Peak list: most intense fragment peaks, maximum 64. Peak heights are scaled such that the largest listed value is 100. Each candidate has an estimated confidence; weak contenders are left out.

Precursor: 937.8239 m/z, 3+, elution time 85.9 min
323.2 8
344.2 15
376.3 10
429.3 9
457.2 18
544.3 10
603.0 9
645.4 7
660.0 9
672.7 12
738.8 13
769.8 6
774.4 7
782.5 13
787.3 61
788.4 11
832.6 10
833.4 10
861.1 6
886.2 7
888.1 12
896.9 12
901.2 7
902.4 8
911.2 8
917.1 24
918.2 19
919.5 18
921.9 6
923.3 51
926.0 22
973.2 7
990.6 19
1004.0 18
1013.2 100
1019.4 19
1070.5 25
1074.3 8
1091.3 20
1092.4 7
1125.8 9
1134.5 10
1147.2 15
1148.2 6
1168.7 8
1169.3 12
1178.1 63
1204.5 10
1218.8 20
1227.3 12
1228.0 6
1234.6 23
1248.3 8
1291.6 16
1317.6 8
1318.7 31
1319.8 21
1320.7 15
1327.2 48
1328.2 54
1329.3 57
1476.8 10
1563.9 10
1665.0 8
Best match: [+229.1629]-NISQDMTQTSGTNLTSEELRK[+229.1629]
Reliability: almost certain
Mods: a TMT 6/10/11-plex tag on the N-terminus and a TMT 6/10/11-plex tag on K21; Calculated monoisotopic mass: 2810.4486 Da; Error: +0.5 ppm; Cleavages seen: 16 of 20; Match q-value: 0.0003; From protein: Ataxin-3 (ATXN3, P54252); Location: 263-283; Organism: Homo sapiens; Precursor neutral mass: 2810.450 Da; Residues the ladder does not order: M6-T7, G11-T12, S16-E17, L19-R20
Fragment assignments:
323.2 8 y3 2+
344.2 15 b1
376.3 10 y1
429.3 9 a2
457.2 18 b2
544.3 10 b3
603.0 9 y8 2+
645.4 7 y3
660.0 9 ?
672.7 12 ?
738.8 13 y11 2+
769.8 6 ?
774.4 7 y4
782.5 13 y12 2+
787.3 61 b5
788.4 11 b5 isotope
832.6 10 ?
833.4 10 y13 2+
861.1 6 b14 2+
886.2 7 ?
888.1 12 y14-H2O 2+
896.9 12 y14 2+
901.2 7 ?
902.4 8 b15-H2O 2+
911.2 8 b15 2+
917.1 24 ?
918.2 19 ?
919.5 18 ?
921.9 6 ?
923.3 51 ?
926.0 22 ?
973.2 7 ?
990.6 19 y6
1004.0 18 y16-H2O 2+
1013.2 100 y16 2+
1019.4 19 b7 or b17 2+
1070.5 25 y17 2+
1074.3 8 ?
1091.3 20 ?
1092.4 7 ?
1125.8 9 ?
1134.5 10 y18 2+
1147.2 15 ?
1148.2 6 ?
1168.7 8 ?
1169.3 12 ?
1178.1 63 y19 2+
1204.5 10 y8
1218.8 20 b20 2+
1227.3 12 ?
1228.0 6 ?
1234.6 23 y20 2+
1248.3 8 b9
1291.6 16 ?
1317.6 8 b10-H2O
1318.7 31 y9
1319.8 21 y9 isotope
1320.7 15 ?
1327.2 48 ?
1328.2 54 ?
1329.3 57 ?
1476.8 10 y11
1563.9 10 y12
1665.0 8 y13

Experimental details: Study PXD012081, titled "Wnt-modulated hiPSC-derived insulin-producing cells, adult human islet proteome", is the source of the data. Taxon: Homo sapiens. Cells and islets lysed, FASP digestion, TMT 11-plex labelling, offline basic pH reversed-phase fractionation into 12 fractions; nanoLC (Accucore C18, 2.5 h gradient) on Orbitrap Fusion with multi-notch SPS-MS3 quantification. Sample details: run type: fraction series; material: hiPSC-derived pancreatic endocrine cells and adult pancreatic islets (mixed in TMT pool); extract: basic pH reversed-phase peptide fraction. Protein cleavage by trypsin. The spectra come from Orbitrap Fusion, and fragmentation was by CID. Fragment masses are of low resolution, good to about 0.5 m/z.